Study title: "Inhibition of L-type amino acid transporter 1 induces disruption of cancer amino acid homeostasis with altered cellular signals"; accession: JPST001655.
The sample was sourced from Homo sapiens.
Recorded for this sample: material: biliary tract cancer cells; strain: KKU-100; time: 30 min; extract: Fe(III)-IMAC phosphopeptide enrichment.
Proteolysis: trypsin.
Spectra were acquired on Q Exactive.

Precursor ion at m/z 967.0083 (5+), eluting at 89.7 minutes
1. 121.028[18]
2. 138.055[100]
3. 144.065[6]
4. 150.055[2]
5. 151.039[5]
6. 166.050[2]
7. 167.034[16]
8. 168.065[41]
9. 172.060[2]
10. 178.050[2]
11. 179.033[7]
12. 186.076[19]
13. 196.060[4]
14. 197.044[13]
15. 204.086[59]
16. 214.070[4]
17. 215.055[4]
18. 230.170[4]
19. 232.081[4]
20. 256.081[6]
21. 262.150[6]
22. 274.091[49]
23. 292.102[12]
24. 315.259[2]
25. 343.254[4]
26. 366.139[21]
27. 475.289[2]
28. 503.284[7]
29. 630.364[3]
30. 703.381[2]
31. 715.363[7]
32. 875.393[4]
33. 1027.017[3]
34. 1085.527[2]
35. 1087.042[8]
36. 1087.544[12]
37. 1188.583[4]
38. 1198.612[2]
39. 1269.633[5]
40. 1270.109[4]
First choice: (tmt)-LC(cam)PDC(cam)PLLAPLN(HexNAc5Hex6NeuAc3)DSR [90%]
Mods: a TMT 6/10/11-plex tag on the N-terminus, carbamidomethylation on C2, carbamidomethylation on C5 and an N-glycan of composition HexNAc5Hex6NeuAc3 on N12; Theoretical neutral mass: 4829.9965 Da; From protein: Alpha-2-HS-glycoprotein (AHSG, P12763); Position in protein: 145-159; Observed mass: 4830.005 Da
Annotated peaks: 138.055 HexNAc fragment, 144.065 HexNAc fragment, 168.065 HexNAc-2H2O, 186.076 HexNAc-H2O, 204.086 HexNAc, 230.170 whole tag, 262.150 y2, 274.091 NeuAc-H2O, 292.102 NeuAc, 315.259 a1, 343.254 b1, 366.139 HexHexNAc, 475.289 a2, 503.284 b2, 715.363 b4, 875.393 b5, 1085.527 b7, 1087.042 Y1 2+, 1087.544 Y1 2+ isotope, 1188.583 Y2 2+, 1198.612 b8